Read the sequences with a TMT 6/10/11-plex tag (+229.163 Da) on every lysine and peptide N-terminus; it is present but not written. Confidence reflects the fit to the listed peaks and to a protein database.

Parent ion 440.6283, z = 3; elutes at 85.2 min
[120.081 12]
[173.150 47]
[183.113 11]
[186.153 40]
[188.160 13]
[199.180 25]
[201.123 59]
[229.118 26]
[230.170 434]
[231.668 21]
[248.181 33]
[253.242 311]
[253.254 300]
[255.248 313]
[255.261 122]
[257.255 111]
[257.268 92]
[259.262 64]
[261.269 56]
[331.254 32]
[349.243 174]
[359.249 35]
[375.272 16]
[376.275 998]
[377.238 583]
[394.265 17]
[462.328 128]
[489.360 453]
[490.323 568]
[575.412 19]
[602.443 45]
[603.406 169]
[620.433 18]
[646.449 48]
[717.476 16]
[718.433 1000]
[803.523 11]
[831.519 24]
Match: FILDLLK
Estimated probability: 95%
Next best: n/a
Modifications: only the fixed ones | Theoretical neutral mass: 1318.8630 Da | Bonds covered: 6 of 6 | Precursor neutral mass: 1318.863 Da | Stretches of unproven order: none
Peak assignments: y1 376.28, y2 489.36, y3 602.44, y4 717.48, b1 377.24, b2 490.32, b3 603.41, b4 718.43, b5 831.52, y1-NH3 359.25, a1 349.24, a2 462.33, a3 575.41, a5 803.52, internal-LD-CO 201.12, internal-LD 229.12, imm. F 120.08, cleaved tag 230.17

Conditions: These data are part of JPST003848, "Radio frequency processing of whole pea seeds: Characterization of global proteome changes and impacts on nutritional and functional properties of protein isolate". The sample was taken from Lathyrus oleraceus subsp. oleraceus. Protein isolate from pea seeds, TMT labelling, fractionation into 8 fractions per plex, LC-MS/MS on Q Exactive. The peptides come from proteins digested with trypsin. The instrument in this experiment was Q Exactive.